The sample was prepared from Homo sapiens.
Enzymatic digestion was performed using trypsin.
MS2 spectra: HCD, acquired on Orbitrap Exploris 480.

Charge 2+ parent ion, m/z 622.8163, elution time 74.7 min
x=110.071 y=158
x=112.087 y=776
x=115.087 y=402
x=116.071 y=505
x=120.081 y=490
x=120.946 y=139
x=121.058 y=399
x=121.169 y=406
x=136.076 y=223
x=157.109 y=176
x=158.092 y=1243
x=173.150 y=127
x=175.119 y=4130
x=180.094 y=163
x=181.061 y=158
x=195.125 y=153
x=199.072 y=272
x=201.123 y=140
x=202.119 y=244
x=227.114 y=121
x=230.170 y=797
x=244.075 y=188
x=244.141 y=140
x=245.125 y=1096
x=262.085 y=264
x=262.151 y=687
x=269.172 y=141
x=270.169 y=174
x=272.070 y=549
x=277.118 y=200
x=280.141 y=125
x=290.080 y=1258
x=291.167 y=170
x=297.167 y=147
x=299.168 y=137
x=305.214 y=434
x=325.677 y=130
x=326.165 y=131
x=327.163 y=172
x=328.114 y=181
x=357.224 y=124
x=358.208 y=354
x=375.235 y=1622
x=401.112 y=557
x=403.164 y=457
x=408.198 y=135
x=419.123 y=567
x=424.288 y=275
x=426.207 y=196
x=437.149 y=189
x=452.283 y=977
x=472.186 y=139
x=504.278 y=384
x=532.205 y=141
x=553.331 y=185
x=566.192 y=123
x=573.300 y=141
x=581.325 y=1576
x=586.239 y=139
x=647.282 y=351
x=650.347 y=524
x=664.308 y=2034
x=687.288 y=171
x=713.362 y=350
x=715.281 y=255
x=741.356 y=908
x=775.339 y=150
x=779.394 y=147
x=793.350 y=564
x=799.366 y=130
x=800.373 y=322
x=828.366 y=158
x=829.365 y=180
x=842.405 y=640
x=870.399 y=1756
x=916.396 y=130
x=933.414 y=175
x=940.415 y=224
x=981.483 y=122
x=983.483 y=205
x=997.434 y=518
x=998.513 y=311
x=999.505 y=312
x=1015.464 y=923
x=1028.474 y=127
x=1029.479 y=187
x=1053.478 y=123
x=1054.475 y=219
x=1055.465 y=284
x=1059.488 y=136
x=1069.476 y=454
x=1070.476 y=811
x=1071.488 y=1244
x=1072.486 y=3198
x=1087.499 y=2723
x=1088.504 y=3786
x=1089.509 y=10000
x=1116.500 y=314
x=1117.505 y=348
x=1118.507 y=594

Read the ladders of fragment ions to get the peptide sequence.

Given a precursor m/z of 622.8163 and a charge of 2+, the neutral mass equals 1243.618 Da.

Series: y; read from: C-terminus; start: water plus a proton (19.018):
y1 175.119: +156.101 = R
y2 262.151: +87.032 = S
y3 375.235: +113.084 = L/I
y4 504.278: +129.043 = E
y5 664.308: +160.030 = C(+57.02)
y6 793.350: +129.042 = E
Difference between MH+ and the last y ion: 451.28 = F with the terminal +304.21

b series read N-terminus first; origin at a proton (1.007):
b1 452.283: +451.276 = F with the terminal +304.21
b2 581.325: +129.042 = E
b3 741.356: +160.031 = C(+57.02)
b4 870.399: +129.043 = E
b5 983.483: +113.084 = L/I
From the end of the b ladder to the whole peptide (MH+, less water): 243.13 = a mass that would fit R + S

It matches (+304.21)-FEC(+57.02)ELSR, which is 1243.619 Da by calculation. The mass differences alone cannot distinguish L from I.

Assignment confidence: very high
Interpreted peaks:
imm R-NH3	112.09
imm F	120.08
y1-H2O	157.11
y1-NH3	158.09
y1	175.12
y2-H2O	244.14
y2-NH3	245.13
y2	262.15
whole tag	305.21
y3-H2O	357.22
y3-NH3	358.21
y3	375.24
internal EC(+57.02)E-H2O	401.11
internal C(+57.02)EL	403.16
internal EC(+57.02)E	419.12
a1	424.29
b1	452.28
y4	504.28
internal EC(+57.02)EL	532.21
a2	553.33
b2	581.33
y5-NH3	647.28
y5	664.31
a3	713.36
b3	741.36
y6-H2O	775.34
y6	793.35
a4	842.41
b4	870.40
b5	983.48